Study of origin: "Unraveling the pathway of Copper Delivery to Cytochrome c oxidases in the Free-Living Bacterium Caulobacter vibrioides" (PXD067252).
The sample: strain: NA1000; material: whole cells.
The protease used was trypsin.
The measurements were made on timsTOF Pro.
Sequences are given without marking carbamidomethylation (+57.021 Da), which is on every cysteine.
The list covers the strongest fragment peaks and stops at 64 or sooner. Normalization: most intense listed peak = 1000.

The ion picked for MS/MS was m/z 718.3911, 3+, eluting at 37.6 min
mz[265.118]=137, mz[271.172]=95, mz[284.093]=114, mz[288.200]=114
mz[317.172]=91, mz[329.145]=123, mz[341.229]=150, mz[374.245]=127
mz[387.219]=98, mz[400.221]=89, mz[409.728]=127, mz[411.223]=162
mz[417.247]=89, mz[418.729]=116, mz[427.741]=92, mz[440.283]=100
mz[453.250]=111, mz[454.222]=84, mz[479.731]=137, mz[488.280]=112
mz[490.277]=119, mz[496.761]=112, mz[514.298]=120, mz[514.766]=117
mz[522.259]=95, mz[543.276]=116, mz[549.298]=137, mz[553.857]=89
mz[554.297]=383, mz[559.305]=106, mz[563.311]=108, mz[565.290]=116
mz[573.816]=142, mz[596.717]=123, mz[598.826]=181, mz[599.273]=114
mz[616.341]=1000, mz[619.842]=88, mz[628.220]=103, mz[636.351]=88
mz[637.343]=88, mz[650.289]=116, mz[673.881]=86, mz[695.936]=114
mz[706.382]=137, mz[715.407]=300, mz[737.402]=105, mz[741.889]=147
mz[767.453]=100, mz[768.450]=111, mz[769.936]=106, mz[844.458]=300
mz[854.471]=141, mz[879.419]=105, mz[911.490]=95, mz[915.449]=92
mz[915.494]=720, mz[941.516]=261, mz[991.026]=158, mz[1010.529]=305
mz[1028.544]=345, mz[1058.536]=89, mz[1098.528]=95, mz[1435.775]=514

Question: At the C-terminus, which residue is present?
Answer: R, arginine.

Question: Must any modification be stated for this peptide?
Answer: Yes, the peptide bears deamidation on Q14.

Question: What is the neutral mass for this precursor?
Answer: The value is 2152.151 Da, the product of (m/z − 1.00728) and 3.

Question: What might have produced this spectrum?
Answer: IARPDLTSSSPIAQ[Deamidated]VGAAELR (prob. 99%)

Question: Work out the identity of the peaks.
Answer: {"y2-NH3": 271.172, "y2": 288.200, "int GAAE": 329.145, "b3": 341.229, "y3-NH3": 400.221, "int PIAQ[Deamidated]": 411.223, "y3": 417.247, "b8-H2O++": 418.729, "b8++": 427.741, "y4": 488.280, "b10++": 514.766, "b11-H2O++": 554.297, "y11++": 563.311, "y6": 616.341, "b12++": 619.842, "y7": 715.407, "b7": 767.453, "y8": 844.458, "b8": 854.471, "y9": 915.494, "b9": 941.516, "b10-H2O": 1010.529, "b10": 1028.544}

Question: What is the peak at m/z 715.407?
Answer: m/z 715.407: y7, the last 7 residues (VGAAELR), charge 1+.

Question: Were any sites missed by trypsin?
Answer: No site was missed.